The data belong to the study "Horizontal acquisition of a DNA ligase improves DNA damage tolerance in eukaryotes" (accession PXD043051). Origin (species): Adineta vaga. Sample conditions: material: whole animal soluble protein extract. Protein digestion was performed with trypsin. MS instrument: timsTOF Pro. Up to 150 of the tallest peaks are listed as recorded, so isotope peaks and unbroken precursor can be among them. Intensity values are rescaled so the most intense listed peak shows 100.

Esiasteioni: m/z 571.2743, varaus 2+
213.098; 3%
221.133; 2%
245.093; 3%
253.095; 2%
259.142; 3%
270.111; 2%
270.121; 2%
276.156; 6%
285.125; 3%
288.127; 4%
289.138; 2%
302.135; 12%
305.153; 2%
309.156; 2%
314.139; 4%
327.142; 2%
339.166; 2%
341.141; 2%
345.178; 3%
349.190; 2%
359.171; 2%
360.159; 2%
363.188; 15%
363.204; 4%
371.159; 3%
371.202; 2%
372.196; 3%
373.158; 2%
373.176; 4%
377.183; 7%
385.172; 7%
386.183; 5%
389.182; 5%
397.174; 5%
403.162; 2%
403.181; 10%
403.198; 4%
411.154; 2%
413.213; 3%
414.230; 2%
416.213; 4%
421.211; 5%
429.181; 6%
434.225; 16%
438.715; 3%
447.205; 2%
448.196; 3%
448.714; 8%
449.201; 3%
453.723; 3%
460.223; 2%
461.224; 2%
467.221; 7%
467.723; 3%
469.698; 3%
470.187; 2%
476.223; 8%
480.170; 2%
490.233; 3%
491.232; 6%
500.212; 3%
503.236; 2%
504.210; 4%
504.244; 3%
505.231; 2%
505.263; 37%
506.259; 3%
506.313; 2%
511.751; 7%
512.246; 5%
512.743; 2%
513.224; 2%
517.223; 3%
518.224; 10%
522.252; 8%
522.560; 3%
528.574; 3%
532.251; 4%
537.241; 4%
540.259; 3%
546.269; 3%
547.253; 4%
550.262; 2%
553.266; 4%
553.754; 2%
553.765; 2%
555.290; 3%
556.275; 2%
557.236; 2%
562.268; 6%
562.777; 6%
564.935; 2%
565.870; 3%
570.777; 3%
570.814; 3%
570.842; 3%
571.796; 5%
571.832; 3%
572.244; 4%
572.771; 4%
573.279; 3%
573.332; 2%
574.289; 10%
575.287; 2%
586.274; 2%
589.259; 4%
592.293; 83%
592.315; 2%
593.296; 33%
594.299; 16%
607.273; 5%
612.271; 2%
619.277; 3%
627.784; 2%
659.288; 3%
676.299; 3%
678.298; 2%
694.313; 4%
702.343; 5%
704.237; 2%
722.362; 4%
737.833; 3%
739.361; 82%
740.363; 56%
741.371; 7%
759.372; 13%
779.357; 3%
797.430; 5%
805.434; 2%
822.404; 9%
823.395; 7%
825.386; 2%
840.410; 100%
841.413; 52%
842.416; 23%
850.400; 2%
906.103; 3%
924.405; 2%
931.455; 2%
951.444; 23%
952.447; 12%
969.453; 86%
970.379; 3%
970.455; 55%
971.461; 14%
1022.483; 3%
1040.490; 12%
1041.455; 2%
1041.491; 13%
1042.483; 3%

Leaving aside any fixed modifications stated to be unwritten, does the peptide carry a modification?
No modification to report.

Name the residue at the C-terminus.
The residue is lysine (K).

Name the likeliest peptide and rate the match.
TAETFSAASEK - near certain

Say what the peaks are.
ion	m/z
y2	276.156
b3	302.135
y3-H2O	345.178
y3	363.188
int FSAA	377.183
b4-H2O	385.172
b4	403.181
y4-H2O	416.213
y4	434.225
int AETF	449.201
y9-H2O++	476.223
y5	505.263
prec-H2O++	562.268
y6-H2O	574.289
y6-H2O 13C	575.287
y6	592.293
y6 13C	593.296
y6 13C2	594.299
b6-H2O	619.277
y7	739.361
y7 13C	740.363
y7 13C2	741.371
b8	779.357
y8-H2O	822.404
y8	840.410
y8 13C	841.413
y8 13C2	842.416
y9-H2O	951.444
y9-H2O 13C	952.447
y9	969.453
y9 13C	970.455
y9 13C2	971.461
y10-H2O	1022.483
y10	1040.490
y10 13C	1041.491